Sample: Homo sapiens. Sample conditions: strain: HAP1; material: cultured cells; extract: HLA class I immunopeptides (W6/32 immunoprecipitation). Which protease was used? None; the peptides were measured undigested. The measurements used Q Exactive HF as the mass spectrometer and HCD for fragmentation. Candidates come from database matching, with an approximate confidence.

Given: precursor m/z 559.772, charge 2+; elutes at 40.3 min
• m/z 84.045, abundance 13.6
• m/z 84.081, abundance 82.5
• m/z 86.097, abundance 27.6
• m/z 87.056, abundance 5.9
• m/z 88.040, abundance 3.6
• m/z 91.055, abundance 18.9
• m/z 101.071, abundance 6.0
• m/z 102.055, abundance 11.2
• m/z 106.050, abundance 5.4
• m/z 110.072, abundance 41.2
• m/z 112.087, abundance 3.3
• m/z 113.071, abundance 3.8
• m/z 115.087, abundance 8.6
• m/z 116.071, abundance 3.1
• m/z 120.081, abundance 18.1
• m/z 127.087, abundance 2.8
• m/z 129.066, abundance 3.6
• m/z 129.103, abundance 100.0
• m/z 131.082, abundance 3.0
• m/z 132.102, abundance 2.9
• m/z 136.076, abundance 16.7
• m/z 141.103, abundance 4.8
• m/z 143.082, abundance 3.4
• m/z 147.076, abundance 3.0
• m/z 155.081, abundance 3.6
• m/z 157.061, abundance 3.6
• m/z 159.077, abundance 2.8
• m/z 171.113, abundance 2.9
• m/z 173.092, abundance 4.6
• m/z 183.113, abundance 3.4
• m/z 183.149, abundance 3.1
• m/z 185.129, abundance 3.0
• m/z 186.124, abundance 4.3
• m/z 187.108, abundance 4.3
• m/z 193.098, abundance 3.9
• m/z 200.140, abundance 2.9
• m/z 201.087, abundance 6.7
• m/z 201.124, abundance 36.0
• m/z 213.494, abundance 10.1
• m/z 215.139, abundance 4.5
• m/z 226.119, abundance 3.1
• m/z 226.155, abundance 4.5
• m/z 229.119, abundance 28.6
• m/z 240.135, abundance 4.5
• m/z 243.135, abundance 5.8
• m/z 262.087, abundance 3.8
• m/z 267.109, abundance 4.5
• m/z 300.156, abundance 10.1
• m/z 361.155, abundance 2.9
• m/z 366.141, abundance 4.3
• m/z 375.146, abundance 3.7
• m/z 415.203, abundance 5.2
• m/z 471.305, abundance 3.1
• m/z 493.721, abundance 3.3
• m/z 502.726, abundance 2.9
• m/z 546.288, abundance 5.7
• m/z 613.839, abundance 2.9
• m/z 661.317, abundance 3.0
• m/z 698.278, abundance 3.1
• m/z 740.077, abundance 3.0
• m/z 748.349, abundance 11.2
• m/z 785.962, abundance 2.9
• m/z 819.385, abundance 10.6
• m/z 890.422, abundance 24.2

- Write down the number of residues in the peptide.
  Its length is 10 residues.

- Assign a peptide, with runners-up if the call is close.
  VEAASDEERL
Confidence: 0.99
Not ruled out: none

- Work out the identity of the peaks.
  imm(E-H2O): 84.045
imm(L/I): 86.097
imm(D): 88.040
imm(E): 102.055
imm(R-NH3): 112.087
y1: 132.102
a2: 201.124
b2: 229.119
b3: 300.156
y4: 546.288
y5: 661.317
y6: 748.349
y7: 819.385
y8: 890.422

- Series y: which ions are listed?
  y1, y4, y5, y6, y7 and y8.

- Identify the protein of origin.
  Histone PARylation factor 1 (HPF1, Q9NWY4), residues 256 to 265.

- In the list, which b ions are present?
  b2 and b3.